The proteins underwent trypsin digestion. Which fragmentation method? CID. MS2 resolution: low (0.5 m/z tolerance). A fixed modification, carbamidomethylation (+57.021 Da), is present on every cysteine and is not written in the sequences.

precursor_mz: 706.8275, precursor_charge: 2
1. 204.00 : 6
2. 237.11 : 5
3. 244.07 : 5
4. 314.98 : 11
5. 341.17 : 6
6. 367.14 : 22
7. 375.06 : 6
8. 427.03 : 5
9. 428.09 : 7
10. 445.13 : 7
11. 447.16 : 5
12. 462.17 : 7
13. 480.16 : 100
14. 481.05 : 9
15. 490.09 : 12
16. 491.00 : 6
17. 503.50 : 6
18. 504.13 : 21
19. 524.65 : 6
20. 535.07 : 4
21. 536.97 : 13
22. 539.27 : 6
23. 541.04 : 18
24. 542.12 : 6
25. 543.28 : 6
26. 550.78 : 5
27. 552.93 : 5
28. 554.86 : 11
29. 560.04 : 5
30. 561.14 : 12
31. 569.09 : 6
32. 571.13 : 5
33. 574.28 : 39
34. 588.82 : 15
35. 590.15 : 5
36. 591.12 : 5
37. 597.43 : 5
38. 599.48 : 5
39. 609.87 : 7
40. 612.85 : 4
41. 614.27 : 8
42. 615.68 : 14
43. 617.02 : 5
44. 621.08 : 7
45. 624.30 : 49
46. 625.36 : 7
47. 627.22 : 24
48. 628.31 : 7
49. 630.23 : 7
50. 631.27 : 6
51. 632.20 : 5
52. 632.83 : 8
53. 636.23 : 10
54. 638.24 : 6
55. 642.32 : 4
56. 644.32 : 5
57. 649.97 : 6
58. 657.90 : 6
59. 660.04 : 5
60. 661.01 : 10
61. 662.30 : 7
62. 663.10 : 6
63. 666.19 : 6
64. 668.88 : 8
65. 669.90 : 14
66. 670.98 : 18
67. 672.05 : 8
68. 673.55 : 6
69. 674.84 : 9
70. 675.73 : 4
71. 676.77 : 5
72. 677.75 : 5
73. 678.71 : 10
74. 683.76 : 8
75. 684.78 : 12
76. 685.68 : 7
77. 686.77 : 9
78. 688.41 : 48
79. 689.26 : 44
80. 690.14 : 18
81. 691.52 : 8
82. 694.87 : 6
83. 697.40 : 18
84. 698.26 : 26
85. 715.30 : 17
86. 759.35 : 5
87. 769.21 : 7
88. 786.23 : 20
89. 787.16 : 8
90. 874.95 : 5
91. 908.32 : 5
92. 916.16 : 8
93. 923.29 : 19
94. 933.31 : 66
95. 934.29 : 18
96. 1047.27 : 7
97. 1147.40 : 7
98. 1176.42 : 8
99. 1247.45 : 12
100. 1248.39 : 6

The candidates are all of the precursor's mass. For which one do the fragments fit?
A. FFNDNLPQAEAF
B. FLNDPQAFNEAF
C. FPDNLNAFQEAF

FLNDPQAFNEAF, candidate B. In terms of matched b and y ions, the counts are 7 for A, 13 for B and 4 for C.

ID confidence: near certain
Fragment ions: 480.16 y4 | 933.31 b8 | 627.22 y5 | 786.23 b7 | 923.29 y8 | 934.29 b8+i | 715.30 b6 | 1247.45 b11 | 490.09 b4 | 481.05 y4+i | 1176.42 b10 | 787.16 b7+i | 628.31 y5+i | 769.21 b7-NH3 | 375.06 b3 | 237.11 y2